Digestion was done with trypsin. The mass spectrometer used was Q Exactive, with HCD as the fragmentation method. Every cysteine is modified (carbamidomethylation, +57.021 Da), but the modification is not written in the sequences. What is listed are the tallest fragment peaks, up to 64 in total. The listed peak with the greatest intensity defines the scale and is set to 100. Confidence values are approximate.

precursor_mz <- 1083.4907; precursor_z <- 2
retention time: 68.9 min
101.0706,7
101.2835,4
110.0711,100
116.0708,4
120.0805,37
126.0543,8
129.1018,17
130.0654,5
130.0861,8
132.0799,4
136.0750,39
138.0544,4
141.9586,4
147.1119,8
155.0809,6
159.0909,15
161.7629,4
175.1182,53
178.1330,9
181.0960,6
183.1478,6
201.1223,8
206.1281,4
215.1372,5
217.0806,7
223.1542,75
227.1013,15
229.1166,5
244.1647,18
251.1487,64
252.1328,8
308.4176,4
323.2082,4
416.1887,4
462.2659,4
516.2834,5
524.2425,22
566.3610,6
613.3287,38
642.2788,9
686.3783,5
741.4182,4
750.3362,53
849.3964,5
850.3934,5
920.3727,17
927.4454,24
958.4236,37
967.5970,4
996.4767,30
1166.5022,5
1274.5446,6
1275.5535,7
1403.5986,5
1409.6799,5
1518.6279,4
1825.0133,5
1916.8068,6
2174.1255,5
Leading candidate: HLPPGFNEYDFVPESFDR
How sure: 0.85
PTMs: none; Calculated mass: 2164.9854 Da; Precursor error: -8.6 ppm; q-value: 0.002; Peptide ends: one end was not made by the enzyme; Order not shown by the fragments: H1-L2, P3-N7, Y9-D10, P13-E14, S15-D17
Ions assigned:
imm H	110.07
imm F	120.08
imm Y	136.08
internal PG	155.08
y1	175.12
internal ES	217.08
a2	223.15
internal PE	227.10
b2	251.15
internal PPG	252.13
internal PGFN	416.19
y4	524.24
internal PPGFNE	642.28
y6	750.34
y7	849.40
y7 iso1	850.39
y16 2+	958.42
y8	996.48
y10	1274.54
y10 iso1	1275.55
y11	1403.60